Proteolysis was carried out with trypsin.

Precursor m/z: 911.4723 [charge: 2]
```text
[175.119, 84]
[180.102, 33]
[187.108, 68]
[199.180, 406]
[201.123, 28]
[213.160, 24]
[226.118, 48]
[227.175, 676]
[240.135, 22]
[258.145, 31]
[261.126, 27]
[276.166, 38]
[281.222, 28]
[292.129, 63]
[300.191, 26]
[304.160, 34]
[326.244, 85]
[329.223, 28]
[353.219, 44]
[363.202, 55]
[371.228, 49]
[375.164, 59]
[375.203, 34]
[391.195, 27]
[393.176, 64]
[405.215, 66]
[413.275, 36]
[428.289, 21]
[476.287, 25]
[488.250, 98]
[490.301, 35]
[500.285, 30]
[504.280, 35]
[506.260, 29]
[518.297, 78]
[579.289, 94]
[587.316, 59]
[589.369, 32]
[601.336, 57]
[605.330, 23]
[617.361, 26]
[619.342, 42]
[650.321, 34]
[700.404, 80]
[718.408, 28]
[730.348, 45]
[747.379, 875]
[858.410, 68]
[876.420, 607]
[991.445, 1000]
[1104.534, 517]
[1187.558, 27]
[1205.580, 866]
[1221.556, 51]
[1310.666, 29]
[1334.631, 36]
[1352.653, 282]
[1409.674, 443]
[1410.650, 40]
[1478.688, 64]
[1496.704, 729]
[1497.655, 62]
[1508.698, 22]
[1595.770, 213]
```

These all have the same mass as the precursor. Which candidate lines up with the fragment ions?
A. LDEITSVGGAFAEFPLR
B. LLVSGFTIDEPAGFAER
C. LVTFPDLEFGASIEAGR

Candidate B.

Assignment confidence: 99%
Peak annotations: 175.119 [y1], 187.108 [int. VS], 199.180 [a2], 213.160 [int. LV], 226.118 [int. PAG], 227.175 [b2], 292.129 [int. SGF], 300.191 [int. LVS], 304.160 [y2], 326.244 [b3], 375.203 [y3], 391.195 [int. VSGF], 393.176 [int. SGFT], 413.275 [b4], 579.289 [y5], 589.369 [a6], 617.361 [b6], 650.321 [y6], 700.404 [b7-H2O], 718.408 [b7], 730.348 [y7-NH3], 747.379 [y7], 858.410 [y8-H2O], 876.420 [y8], 991.445 [y9], 1104.534 [y10], 1187.558 [y11-H2O], 1205.580 [y11], 1334.631 [y12-H2O], 1352.653 [y12], 1409.674 [y13], 1478.688 [y14-H2O], 1496.704 [y14], 1595.770 [y15]